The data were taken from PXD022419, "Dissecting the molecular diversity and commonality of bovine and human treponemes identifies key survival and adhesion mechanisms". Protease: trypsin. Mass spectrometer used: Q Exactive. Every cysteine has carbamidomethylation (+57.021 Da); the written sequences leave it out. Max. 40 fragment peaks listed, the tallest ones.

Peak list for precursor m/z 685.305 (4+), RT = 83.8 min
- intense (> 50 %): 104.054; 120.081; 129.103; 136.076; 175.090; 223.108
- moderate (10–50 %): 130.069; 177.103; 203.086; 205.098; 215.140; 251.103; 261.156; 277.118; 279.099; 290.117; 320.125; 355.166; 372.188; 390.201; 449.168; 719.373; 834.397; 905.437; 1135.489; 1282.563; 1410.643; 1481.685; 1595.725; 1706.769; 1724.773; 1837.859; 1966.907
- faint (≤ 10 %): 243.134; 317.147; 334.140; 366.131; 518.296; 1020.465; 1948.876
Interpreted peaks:
mz,ion
104.054,immonium M
120.081,immonium F
129.103,y1-H2O
136.076,immonium Y
175.090,a2
177.103,internal GF-CO
203.086,b2
205.098,internal GF
215.140,internal EL-CO
223.108,internal SY-CO
243.134,internal EL
251.103,internal SY
261.156,y3
277.118,internal FE
279.099,internal YD
290.117,b3
320.125,internal DGF
334.140,internal GFE
366.131,internal SYD
372.188,y4-H2O
390.201,y4
449.168,internal DGFE
518.296,y5
719.373,y7
834.397,y8
905.437,y9
1020.465,y10
1135.489,y11
1282.563,y12
1410.643,y13
1481.685,y14
1595.725,y15
1706.769,y16-H2O
1724.773,y16
1837.859,y17
1948.876,y18-H2O
1966.907,y18
Sequence: MASYDGFELENAKFDDADSNKEGGK
Estimated probability: 0.99
Elemental formula: C116H172N30O45S | Calculated monoisotopic mass: 2737.1814 Da | Cleavages seen: 17 of 24 | Protein: Flagellar filament outer layer protein FlaA (HMPREF9195_00014, A0AA87NNU0) | Residues: 221-245